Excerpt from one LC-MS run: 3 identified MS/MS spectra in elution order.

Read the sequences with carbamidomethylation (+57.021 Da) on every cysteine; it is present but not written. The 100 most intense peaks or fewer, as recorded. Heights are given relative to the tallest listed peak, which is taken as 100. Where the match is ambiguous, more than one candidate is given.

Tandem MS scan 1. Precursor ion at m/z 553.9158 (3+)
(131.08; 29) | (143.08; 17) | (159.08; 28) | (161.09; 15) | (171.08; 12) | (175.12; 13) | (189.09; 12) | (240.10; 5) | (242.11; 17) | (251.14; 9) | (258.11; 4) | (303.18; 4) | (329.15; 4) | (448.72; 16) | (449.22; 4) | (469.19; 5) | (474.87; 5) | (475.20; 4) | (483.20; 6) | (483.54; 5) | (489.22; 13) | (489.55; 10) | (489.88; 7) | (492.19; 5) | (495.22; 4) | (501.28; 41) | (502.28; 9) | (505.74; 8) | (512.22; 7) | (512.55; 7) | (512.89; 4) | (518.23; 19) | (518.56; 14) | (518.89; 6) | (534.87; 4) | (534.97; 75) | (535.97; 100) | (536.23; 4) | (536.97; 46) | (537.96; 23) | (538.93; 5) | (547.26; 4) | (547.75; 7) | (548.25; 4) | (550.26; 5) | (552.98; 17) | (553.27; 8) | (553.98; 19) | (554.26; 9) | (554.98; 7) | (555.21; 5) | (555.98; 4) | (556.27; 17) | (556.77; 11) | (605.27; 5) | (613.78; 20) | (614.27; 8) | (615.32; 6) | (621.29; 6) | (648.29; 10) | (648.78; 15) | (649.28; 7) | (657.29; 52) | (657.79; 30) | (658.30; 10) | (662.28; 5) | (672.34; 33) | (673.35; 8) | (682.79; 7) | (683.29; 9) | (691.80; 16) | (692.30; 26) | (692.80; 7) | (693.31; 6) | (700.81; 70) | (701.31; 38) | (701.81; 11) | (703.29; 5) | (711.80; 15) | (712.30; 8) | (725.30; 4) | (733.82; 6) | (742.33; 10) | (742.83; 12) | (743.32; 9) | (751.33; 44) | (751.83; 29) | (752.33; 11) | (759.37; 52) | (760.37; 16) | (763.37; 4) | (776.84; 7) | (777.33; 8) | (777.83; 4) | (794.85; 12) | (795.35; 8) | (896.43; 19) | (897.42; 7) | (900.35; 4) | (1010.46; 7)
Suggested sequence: ASTSSDTNHSGNPTQR
Confidence: very strong
Could also be: -
Monoisotopic mass: 1658.7245 Da
Fragment matches: 175.12 is y1 | 303.18 is y2 | 501.28 is y4 | 251.14 is y4++ | 615.32 is y5 | 672.34 is y6 | 759.37 is y7 | 896.43 is y8 | 448.72 is y8++ | 1010.46 is y9 | 505.74 is y9++ | 556.27 is y10++ | 613.78 is y11++ | 657.29 is y12++ | 700.81 is y13++ | 751.33 is y14++ | 794.85 is y15++ | 159.08 is b2 | 743.32 is b15++ | 547.26 is y10-H2O++ | 547.75 is y10-NH3++ | 605.27 is y11-NH3++ | 648.29 is y12-H2O++ | 648.78 is y12-NH3++ | 691.80 is y13-H2O++ | 742.33 is y14-H2O++ | 742.83 is y14-NH3++ | 242.11 is b3-H2O | 329.15 is b4-H2O | 131.08 is a2 | 161.09 is internal ST-CO | 171.08 is internal ST-H2O | 189.09 is internal ST | 449.22 is y8++ M+1 | 502.28 is y4 M+1 | 548.25 is y10-NH3++ M+1 | 556.77 is y10++ M+1 | 614.27 is y11++ M+1 | 649.28 is y12-NH3++ M+1 | 657.79 is y12++ M+1 | 658.30 is y12++ M+2 | 673.35 is y6 M+1 | 692.30 is y13-H2O++ M+1 | 701.31 is y13++ M+1 | 701.81 is y13++ M+2 | 751.83 is y14++ M+1 | 752.33 is y14++ M+2 | 760.37 is y7 M+1 | 795.35 is y15++ M+1 | 897.42 is y8 M+1

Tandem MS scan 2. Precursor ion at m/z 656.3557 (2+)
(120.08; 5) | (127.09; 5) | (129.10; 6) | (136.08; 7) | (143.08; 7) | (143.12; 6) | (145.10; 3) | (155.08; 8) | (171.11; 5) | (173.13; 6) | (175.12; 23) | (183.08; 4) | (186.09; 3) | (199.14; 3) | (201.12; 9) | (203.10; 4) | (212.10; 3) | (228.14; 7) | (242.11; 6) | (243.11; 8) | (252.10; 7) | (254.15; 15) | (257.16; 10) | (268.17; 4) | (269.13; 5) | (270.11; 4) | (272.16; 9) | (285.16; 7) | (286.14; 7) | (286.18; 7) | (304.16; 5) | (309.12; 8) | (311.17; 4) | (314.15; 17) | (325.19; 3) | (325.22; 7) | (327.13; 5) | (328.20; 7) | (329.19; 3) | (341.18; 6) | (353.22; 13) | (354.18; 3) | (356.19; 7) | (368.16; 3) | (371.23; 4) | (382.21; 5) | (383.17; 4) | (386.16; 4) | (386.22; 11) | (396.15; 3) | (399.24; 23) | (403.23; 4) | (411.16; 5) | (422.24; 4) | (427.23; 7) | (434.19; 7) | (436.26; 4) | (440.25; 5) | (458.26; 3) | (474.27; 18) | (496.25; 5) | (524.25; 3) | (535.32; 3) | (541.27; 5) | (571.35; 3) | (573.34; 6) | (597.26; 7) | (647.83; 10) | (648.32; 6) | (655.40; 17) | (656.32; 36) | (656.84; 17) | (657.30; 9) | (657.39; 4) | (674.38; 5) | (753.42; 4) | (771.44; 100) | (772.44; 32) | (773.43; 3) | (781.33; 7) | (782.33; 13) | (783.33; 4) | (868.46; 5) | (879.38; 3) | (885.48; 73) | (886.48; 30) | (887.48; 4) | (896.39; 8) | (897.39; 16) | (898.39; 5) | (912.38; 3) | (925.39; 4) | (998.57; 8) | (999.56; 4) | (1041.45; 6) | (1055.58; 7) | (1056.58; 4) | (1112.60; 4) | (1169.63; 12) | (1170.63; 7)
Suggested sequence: AAGGGINPTVAVER
Confidence: very strong
Could also be: -
Monoisotopic mass: 1310.6943 Da
Fragment matches: 175.12 is y1 | 304.16 is y2 | 403.23 is y3 | 474.27 is y4 | 573.34 is y5 | 674.38 is y6 | 771.44 is y7 | 386.22 is y7++ | 885.48 is y8 | 998.57 is y9 | 1055.58 is y10 | 1112.60 is y11 | 1169.63 is y12 | 143.08 is b2 | 314.15 is b5 | 427.23 is b6 | 541.27 is b7 | 753.42 is y7-H2O | 868.46 is y8-NH3 | 524.25 is b7-NH3 | 399.24 is a6 | 143.12 is internal GI-CO | 171.11 is internal GI | 173.13 is internal TV-CO | 186.09 is internal AGG | 201.12 is internal TV | 212.10 is internal NP | 228.14 is internal IN | 243.11 is internal AGGG | 254.15 is internal TVA-H2O | 272.16 is internal TVA | 285.16 is internal GIN | 325.19 is internal INP | 371.23 is internal TVAV | 382.21 is internal GINP | 772.44 is y7 M+1 | 886.48 is y8 M+1 | 1056.58 is y10 M+1 | 1170.63 is y12 M+1

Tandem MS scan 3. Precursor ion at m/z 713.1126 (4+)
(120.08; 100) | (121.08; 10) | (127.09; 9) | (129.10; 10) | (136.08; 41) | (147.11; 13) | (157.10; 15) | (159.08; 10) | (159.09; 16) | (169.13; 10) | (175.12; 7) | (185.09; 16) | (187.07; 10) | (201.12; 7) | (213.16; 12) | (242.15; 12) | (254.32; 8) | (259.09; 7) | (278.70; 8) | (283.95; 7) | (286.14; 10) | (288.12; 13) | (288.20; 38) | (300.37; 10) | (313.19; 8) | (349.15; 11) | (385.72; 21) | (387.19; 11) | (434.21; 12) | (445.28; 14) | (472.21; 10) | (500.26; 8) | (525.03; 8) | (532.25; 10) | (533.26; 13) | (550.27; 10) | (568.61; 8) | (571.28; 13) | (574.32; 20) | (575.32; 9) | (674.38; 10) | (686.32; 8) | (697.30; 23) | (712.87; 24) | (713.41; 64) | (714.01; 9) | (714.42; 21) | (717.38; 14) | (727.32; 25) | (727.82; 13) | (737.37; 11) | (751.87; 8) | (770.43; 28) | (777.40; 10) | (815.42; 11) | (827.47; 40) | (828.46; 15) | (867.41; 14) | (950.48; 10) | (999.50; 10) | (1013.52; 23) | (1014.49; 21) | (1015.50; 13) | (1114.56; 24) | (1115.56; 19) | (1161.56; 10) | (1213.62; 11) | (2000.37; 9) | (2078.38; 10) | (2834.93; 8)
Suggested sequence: LAM(+15.99)FAM(+15.99)LGFFIQAYVTGEGPVENLAK
Confidence: very strong
Could also be: -
Monoisotopic mass: 2848.4180 Da
Fragment matches: 147.11 is y1 | 445.28 is y4 | 574.32 is y5 | 770.43 is y7 | 385.72 is y7++ | 827.47 is y8 | 1013.52 is y10 | 1114.56 is y11 | 1213.62 is y12 | 550.27 is b5 | 697.30 is b6 | 867.41 is b8 | 1014.49 is b9 | 1161.56 is b10 | 129.10 is y1-H2O | 201.12 is y2-NH3 | 532.25 is b5-H2O | 950.48 is precursor+++ | 159.08 is internal TG | 187.07 is internal GE | 242.15 is internal IQ | 288.12 is internal TGE | 313.19 is internal IQA | 387.19 is internal VTGE | 120.08 is immonium F | 136.08 is immonium Y | 121.08 is immonium F M+1 | 575.32 is y5 M+1 | 1015.50 is b9 M+1 | 1115.56 is y11 M+1

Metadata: The sample analysed here came from Arabidopsis thaliana. The study maps the protein composition of thylakoid membrane domains (grana, grana margins or connecting domain, curvature, stroma lamellae) in Arabidopsis. Thylakoids were fractionated by digitonin solubilisation and differential centrifugation, and fractions were analysed by shotgun proteomics. The two runs here are a grana and a stroma lamellae fraction. Conditions of this sample: strain: Col-0; genotype: wild type; material: thylakoid grana fraction. Proteins were cut into peptides with trypsin. Acquired on Q Exactive with HCD.